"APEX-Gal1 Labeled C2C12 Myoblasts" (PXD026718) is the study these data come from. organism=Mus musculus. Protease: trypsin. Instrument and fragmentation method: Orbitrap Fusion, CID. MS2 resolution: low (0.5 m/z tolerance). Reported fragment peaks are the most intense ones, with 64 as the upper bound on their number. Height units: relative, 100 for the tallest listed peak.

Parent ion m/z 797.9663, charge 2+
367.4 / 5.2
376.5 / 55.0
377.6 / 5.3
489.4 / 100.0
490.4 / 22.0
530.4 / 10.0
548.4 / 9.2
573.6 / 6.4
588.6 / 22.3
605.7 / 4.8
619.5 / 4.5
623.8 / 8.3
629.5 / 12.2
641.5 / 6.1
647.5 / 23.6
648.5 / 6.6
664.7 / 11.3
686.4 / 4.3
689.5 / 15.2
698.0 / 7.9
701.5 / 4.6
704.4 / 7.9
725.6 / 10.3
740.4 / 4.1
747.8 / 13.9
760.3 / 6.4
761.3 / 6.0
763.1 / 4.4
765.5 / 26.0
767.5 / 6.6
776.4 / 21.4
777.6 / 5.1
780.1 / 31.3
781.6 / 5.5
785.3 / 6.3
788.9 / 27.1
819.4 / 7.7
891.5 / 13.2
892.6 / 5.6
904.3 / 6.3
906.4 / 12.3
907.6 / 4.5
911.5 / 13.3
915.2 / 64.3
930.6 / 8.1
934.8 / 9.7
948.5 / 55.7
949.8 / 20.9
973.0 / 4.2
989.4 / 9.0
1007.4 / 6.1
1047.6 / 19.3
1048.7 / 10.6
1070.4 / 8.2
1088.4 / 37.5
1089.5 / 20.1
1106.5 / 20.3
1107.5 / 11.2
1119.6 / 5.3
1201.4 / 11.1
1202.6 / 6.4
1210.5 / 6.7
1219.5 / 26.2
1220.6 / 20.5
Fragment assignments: y1+ +K[TMT6plex] at 376.5, y2+ +L at 489.4, y3+ +V at 588.6, y4+ +T at 689.5, y5+ +S at 776.4, y6+ +D at 891.5, y7+ +G at 948.5, y8+ +V at 1047.6, y9+ +Y at 1210.5, y10++ +A at 641.5, y11++ +I at 698.0, b5+ at 548.4, b6+ +V at 647.5, b7+ +G at 704.4, b8+ +D at 819.4, b9+ +S at 906.4, b10+ +T at 1007.4, b11+ +V at 1106.5, b12+ +L at 1219.5, y7-H2O+ at 930.6, b4-H2O+ at 367.4, b5-H2O+ at 530.4, b6-H2O+ at 629.5, b7-H2O+ at 686.4, b10-H2O+ at 989.4, b11-H2O+ at 1088.4, p-H2O++ at 788.9, y1+ iso1 at 377.6, y2+ iso1 at 490.4, b6+ iso1 at 648.5, y5+ iso1 at 777.6, y6+ iso1 at 892.6, b9+ iso1 at 907.6, y8+ iso1 at 1048.7, b11-H2O+ iso1 at 1089.5, b11+ iso1 at 1107.5, b12+ iso1 at 1220.6
Putative peptide: SLIAYVGDSTVLK[TMT6plex] (very strong)
Formula: C70[13C]4H124N15[15N]O22; Precursor mass error: -0.0 ppm; Backbone bonds with an ion: 11 of 12; Protein's organism: Mus musculus; Measured neutral mass: 1593.918 Da; Residues whose order the peaks leave open: S1-L2